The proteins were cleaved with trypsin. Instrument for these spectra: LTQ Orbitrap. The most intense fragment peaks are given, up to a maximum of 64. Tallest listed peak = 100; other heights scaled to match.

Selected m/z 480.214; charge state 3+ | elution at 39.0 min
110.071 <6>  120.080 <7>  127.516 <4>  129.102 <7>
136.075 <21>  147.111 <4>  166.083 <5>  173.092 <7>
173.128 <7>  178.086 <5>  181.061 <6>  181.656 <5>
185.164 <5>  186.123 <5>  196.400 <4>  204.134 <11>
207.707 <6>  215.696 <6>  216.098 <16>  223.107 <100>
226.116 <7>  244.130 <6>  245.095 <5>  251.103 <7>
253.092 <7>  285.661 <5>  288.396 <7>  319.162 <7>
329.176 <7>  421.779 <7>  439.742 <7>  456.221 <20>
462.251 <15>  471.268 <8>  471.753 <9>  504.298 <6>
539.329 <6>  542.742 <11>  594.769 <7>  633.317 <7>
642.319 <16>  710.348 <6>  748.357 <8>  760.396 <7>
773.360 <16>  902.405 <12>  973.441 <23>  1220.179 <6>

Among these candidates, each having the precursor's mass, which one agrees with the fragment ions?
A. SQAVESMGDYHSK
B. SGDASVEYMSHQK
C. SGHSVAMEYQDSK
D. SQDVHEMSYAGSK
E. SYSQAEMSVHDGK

SYSQAEMSVHDGK, listed as E.

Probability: 0.99
Matched peaks:
147.111 y1 +K
204.134 y2 +G
319.162 y3 +D
456.221 y4 +H
642.319 y6 +SV
773.360 y7 +M
902.405 y8 +E
973.441 y9 +A
594.769 y11++ +SQ
251.103 b2 +SY
129.102 y1-H2O
186.123 y2-H2O
542.742 y10-NH3++
223.107 a2
216.098 int. SQ
253.092 int. HD
110.071 imm(H)
136.075 imm(Y)